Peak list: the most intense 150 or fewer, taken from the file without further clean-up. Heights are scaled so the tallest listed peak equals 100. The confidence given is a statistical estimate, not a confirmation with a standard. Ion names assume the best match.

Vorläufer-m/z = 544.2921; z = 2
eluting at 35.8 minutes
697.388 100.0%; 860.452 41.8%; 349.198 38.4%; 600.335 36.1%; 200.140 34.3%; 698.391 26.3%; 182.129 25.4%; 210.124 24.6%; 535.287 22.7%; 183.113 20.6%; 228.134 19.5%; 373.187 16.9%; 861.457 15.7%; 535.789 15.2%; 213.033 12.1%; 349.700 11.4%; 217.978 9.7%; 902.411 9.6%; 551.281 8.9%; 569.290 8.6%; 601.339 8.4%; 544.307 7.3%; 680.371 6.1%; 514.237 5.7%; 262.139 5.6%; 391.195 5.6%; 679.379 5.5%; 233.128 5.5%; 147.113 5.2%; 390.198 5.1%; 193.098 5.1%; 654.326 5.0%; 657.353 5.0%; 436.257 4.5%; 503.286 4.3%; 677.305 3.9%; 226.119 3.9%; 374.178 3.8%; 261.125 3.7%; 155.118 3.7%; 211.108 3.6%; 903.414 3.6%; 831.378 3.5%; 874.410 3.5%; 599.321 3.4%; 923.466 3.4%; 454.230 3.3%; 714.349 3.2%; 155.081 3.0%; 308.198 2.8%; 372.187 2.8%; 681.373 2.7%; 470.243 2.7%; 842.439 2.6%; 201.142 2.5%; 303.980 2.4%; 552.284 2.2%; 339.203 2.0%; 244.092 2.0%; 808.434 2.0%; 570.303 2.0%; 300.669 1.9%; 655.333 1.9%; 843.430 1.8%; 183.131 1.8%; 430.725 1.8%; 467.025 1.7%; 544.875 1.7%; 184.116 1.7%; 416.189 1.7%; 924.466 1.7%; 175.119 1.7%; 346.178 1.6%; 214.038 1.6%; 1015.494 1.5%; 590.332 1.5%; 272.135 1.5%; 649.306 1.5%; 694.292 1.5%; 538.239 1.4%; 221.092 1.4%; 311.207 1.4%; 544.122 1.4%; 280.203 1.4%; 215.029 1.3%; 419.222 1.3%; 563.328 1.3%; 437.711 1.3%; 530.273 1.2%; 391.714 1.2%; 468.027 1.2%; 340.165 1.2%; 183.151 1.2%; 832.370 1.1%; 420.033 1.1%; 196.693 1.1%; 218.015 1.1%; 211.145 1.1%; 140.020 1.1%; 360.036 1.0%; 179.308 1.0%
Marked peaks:
- y(1)+, 147.113
- int(PL-CO), 183.151
- a(2)+, 200.140
- a(2)+ 13C, 201.142
- b(2)-H2O+, 210.124
- b(2)-NH3+, 211.108
- int(PL), 211.145
- b(2)+, 228.134
- int(YP-CO), 233.128
- int(QD), 244.092
- int(YP), 261.125
- y(2)+, 262.139
- y(5)++, 300.669
- int(PPL), 308.198
- int(PLQ), 339.203
- y(6)++, 349.198
- y(6)++ 13C, 349.700
- y(3)-H2O+, 372.187
- b(3)-H2O+, 373.187
- y(3)+, 390.198
- b(3)+, 391.195
- y(7)++, 430.725
- int(PPLQ), 436.257
- int(PLQD), 454.230
- b(4)-H2O+, 470.243
- y(4)+, 503.286
- prec-H2O++, 535.287
- prec-H2O++ 13C, 535.789
- int(PPLQD), 551.281
- int(PPLQD) 13C, 552.284
- y(5)+, 600.335
- y(5)+ 13C, 601.339
- y(6)-H2O+, 679.379
- b(6)-H2O+, 680.371
- b(6)-H2O+ 13C, 681.373
- y(6)+, 697.388
- y(6)+ 13C, 698.391
- b(7)-H2O+, 808.434
- y(7)-H2O+, 842.439
- y(7)-NH3+, 843.430
- y(7)+, 860.452
- y(7)+ 13C, 861.457
- b(8)-H2O+, 923.466
- b(8)-H2O+ 13C, 924.466
Possible sequences:
1. QVYPPLQDK: very strong
Mods: none; Molecular formula: C50H78N12O15; Theoretical neutral mass: 1086.5710 Da; Intensity explained: 72%; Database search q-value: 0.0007; Protein: S-arrestin (sagb, Q4V8R0); Location: 84-92; Order taken from the database: Q1-V2

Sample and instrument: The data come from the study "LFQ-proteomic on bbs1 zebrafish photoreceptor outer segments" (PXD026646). This one is from Danio rerio. Conditions of this sample: material: photoreceptor outer segments (retina); genotype: wild type sibling; time: adult, 5 months; extract: sucrose gradient enriched outer segments. The digesting enzyme was trypsin. Peptides were fragmented with HCD and the spectra were recorded on Q Exactive HF.